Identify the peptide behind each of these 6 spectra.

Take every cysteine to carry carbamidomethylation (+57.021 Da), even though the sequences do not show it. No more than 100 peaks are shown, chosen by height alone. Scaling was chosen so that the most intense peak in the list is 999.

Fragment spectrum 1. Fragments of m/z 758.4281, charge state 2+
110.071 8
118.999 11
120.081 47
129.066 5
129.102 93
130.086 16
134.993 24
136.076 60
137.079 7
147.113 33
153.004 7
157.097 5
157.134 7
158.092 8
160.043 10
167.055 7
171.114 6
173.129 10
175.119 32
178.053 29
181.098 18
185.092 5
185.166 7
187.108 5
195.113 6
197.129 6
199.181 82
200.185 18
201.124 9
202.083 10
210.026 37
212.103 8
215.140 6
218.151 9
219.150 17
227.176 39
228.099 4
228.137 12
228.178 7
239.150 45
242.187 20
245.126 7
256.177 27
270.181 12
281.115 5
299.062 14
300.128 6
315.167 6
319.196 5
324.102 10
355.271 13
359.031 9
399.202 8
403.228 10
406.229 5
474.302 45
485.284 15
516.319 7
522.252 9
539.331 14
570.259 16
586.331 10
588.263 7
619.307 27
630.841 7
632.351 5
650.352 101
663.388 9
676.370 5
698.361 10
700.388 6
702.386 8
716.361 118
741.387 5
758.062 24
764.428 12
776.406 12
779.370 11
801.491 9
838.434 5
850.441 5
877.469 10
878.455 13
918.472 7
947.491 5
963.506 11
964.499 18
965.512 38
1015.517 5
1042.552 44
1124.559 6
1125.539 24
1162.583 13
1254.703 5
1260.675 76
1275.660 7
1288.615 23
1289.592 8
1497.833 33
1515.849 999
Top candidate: VRPSLSSLSDLVSR
ID confidence: 90%
Other candidates: -
PTMs: none | Theoretical neutral mass: 1514.8417 Da | Backbone bonds with an ion: 6 of 13 | Observed mass: 1514.842 Da | Order taken from the database: V1-R2, P3-L5, S6-L8, S9-D10, L11-V12
Peak identities:
158.092	y1-NH3+
175.119	y1+
239.150	b2-NH3+
245.126	y2-NH3+
256.177	b2+
474.302	y4+
630.841	y12++
676.370	y6+
700.388	y13-NH3++
963.506	y9+
1042.552	b10+
1254.703	b12+
1260.675	y12+
1515.849	p+

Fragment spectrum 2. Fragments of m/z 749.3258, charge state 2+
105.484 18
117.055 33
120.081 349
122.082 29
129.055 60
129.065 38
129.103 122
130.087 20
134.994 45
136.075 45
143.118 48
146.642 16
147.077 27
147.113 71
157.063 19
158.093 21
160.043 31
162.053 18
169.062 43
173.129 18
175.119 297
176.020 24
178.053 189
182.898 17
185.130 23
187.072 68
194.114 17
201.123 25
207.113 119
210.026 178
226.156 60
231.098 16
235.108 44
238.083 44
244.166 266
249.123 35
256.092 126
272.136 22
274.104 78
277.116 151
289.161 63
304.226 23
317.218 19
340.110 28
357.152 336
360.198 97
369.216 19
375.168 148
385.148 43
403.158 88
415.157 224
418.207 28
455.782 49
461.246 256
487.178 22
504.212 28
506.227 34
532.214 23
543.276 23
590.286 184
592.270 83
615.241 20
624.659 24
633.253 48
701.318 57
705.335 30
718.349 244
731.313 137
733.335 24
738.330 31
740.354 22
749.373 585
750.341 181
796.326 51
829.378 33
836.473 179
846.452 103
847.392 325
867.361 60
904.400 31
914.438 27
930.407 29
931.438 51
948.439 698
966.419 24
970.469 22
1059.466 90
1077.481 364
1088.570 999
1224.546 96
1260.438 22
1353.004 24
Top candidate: EGSFETEQETANR
ID confidence: 99%
Other candidates: -
PTMs: none | Theoretical neutral mass: 1496.6379 Da | Backbone bonds with an ion: 11 of 12 | Observed mass: 1496.637 Da | Order taken from the database: E1-G2
Peak identities:
120.081	immonium F
158.093	y1-NH3+
169.062	b2-H2O+
175.119	y1+
187.072	b2+
207.113	internal-SF-CO
231.098	internal-ET
235.108	internal-SF
256.092	b3-H2O+
272.136	y2-NH3+
274.104	b3+
289.161	y2+
360.198	y3+
403.158	b4-H2O+
461.246	y4+
590.286	y5+
633.253	b6-H2O+
701.318	y6-NH3+
718.349	y6+
829.378	y7-H2O+
847.392	y7+
948.439	y8+
1059.466	y9-H2O+
1077.481	y9+
1224.546	y10+

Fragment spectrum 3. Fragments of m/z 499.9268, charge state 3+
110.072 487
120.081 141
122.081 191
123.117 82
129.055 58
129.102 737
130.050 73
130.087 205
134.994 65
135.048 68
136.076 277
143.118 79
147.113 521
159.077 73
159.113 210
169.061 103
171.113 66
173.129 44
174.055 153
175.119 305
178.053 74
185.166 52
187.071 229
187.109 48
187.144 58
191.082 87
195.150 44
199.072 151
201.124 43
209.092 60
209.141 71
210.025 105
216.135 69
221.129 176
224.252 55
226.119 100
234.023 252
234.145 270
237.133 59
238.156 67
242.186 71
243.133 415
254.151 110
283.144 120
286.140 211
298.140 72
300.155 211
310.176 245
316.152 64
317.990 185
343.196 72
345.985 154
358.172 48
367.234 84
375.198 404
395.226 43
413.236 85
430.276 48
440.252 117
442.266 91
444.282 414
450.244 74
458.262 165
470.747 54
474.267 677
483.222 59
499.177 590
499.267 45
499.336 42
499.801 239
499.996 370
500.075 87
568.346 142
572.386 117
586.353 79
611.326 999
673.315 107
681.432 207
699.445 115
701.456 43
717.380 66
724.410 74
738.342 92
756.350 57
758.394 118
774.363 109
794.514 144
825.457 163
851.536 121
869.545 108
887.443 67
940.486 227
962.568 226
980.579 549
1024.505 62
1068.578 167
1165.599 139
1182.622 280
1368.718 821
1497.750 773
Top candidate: (ac)-SSVNKDTIHVAER
ID confidence: 99%
Other candidates: -
PTMs: acetylation on the N-terminus | Theoretical neutral mass: 1496.7583 Da | Backbone bonds with an ion: 10 of 12 | Observed mass: 1496.759 Da | Order taken from the database: S2-V3, A11-E12
Peak identities:
110.072	immonium H
130.050	b1+
175.119	y1+
199.072	b2-H2O+
298.140	b3-H2O+
300.155	internal-VAE
316.152	b3+
358.172	y3-NH3+
375.198	y3+
413.236	y7++
458.262	internal-KDTI
470.747	y8++
474.267	y4+
611.326	y5+
673.315	b6+
724.410	y6+
756.350	b7-H2O+
774.363	b7+
825.457	y7+
887.443	b8+
940.486	y8+
1024.505	b9+
1068.578	y9+
1165.599	y10-NH3+
1182.622	y10+
1368.718	y12+

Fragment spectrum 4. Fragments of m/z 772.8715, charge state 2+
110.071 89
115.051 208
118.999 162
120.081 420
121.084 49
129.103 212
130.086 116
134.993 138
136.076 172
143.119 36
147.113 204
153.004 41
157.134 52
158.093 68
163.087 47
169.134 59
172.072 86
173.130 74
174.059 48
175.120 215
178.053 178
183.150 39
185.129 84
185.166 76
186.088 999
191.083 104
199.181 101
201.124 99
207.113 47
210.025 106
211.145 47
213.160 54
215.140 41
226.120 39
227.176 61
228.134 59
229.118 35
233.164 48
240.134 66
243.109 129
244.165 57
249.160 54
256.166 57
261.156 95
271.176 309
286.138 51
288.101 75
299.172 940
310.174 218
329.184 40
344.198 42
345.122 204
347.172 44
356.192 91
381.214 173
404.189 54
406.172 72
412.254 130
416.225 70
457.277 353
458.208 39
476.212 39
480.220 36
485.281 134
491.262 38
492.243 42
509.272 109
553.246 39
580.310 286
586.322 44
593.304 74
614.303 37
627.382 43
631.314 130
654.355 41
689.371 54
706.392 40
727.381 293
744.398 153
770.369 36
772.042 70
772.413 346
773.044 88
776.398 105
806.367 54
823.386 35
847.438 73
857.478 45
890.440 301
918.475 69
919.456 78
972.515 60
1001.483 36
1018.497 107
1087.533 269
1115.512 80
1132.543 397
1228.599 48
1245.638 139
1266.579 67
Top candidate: (ac)-MNGIDDLLNINDR
ID confidence: 90%
Other candidates: -
PTMs: acetylation on the N-terminus | Theoretical neutral mass: 1543.7301 Da | Backbone bonds with an ion: 10 of 12 | Observed mass: 1543.728 Da | Order taken from the database: N9-I10, N11-D12
Peak identities:
158.093	y1-NH3+
174.059	b1+
175.120	y1+
288.101	b2+
345.122	b3+
404.189	y3+
458.208	b4+
631.314	y5+
727.381	y6-NH3+
744.398	y6+
857.478	y7+
972.515	y8+
1087.533	y9+

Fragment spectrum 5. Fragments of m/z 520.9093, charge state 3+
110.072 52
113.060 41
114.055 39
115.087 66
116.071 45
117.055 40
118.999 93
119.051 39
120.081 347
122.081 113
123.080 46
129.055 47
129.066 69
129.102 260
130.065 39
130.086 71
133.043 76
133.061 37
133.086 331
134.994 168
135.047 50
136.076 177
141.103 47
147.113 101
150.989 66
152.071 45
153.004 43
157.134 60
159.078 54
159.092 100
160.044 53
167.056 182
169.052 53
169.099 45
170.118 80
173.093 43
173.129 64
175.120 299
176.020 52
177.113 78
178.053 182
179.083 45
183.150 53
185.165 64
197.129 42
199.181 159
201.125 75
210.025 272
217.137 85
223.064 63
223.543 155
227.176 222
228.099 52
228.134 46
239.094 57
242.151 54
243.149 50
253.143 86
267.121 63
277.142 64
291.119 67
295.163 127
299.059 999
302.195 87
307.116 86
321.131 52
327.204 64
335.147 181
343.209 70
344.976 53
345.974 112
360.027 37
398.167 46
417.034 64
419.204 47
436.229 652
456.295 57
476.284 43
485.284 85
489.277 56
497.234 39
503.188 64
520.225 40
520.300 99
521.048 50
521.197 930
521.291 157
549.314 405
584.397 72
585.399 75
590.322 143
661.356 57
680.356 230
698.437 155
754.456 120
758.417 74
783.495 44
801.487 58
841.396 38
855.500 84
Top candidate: TGSSTVTSCMLGGFR
ID confidence: 90%
Other candidates: -
PTMs: only the fixed ones | Theoretical neutral mass: 1559.7072 Da | Backbone bonds with an ion: 5 of 14 | Observed mass: 1559.706 Da | Order taken from the database: T1-G2, S3-C9, G12-F14
Peak identities:
120.081	immonium F
133.043	immonium C(cam)
159.078	b2+
175.120	y1+
228.099	b3-H2O+
228.134	internal-LGG
419.204	y4-NH3+
436.229	y4+
549.314	y5+
680.356	y6+

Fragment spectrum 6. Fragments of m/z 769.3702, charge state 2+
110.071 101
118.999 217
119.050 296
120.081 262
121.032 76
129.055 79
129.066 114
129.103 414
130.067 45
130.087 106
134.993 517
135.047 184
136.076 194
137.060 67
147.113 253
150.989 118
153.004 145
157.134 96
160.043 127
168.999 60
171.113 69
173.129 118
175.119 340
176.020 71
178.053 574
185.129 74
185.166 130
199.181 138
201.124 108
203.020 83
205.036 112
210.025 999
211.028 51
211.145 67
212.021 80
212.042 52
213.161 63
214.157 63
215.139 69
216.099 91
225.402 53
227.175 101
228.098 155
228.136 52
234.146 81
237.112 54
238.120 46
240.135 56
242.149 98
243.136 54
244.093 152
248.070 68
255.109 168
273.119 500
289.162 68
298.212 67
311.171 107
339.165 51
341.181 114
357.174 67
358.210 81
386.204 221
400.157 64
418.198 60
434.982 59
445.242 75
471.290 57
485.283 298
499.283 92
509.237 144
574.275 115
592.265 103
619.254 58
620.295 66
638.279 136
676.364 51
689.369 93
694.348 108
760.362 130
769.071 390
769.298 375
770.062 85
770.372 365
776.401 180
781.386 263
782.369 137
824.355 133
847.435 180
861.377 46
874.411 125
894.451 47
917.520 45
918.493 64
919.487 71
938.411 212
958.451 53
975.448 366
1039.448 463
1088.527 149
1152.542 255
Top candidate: GSQLLTNWENM(ox)TK
ID confidence: 99%
Other candidates: -
PTMs: oxidation on M11 | Theoretical neutral mass: 1536.7242 Da | Backbone bonds with an ion: 8 of 12 | Observed mass: 1536.726 Da | Order taken from the database: G1-Q3, N10-T12
Peak identities:
129.103	y1-H2O+
130.087	y1-NH3+
147.113	y1+
255.109	b3-H2O+
273.119	b3+
358.210	a4+
386.204	b4+
445.242	y4-CH4SO+
471.290	a5+
499.283	b5+
509.237	y4+
638.279	y5+
760.362	p-H2O++
824.355	y6+
938.411	y7+
975.448	y8-CH4SO+
1039.448	y8+
1152.542	y9+

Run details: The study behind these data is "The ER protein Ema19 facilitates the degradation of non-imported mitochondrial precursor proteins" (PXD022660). Organisms in this study: Chlamydomonas reinhardtii and Saccharomyces cerevisiae. Cleavage enzyme: trypsin. The instrument used was Q Exactive HF. The peak lists were processed by MaxQuant, which moves fragments of known charge to their 1+ m/z.